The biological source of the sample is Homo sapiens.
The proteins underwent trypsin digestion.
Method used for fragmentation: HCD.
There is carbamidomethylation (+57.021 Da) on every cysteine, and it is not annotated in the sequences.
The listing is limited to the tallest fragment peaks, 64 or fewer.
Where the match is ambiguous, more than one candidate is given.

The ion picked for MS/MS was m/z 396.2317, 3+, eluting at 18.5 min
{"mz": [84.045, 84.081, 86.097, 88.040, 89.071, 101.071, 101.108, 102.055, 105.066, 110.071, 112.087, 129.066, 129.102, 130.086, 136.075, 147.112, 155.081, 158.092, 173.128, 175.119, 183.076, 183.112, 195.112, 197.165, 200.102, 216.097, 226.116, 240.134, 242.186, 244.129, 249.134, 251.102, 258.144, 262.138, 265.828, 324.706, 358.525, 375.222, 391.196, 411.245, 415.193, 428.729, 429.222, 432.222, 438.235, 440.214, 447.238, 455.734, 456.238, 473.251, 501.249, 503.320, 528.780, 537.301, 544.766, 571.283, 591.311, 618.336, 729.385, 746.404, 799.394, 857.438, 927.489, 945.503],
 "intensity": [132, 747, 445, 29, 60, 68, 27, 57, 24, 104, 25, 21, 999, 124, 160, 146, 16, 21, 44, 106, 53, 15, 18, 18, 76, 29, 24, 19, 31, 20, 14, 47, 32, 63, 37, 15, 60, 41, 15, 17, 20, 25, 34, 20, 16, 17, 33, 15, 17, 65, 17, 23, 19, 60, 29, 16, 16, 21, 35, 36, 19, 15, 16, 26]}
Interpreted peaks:
84.045 immonium Q-NH3
84.081 immonium K-NH3
86.097 immonium L/I
88.040 immonium D
101.071 immonium Q
101.108 immonium K
129.102 y1-H2O
130.086 y1-NH3
147.112 y1
242.186 b2
244.129 y2-H2O
262.138 y2
375.222 y3
428.729 y7-H2O++
429.222 y7-NH3++
473.251 y8++
503.320 y4
528.780 y9-NH3++
537.301 y9++
618.336 y5
729.385 y6-NH3
746.404 y6
857.438 y7-NH3
927.489 y8-H2O
945.503 y8
Call: LKAQQDKLDK (prob. 99%)
Molecular formula: C51H91N15O17
Calculated monoisotopic mass: 1185.6717 Da
Error: +1.3 ppm
Bonds covered: 8 of 9
Source protein: Structural maintenance of chromosomes protein 4 (SMC4, Q9NTJ3)
Precursor neutral mass: 1185.673 Da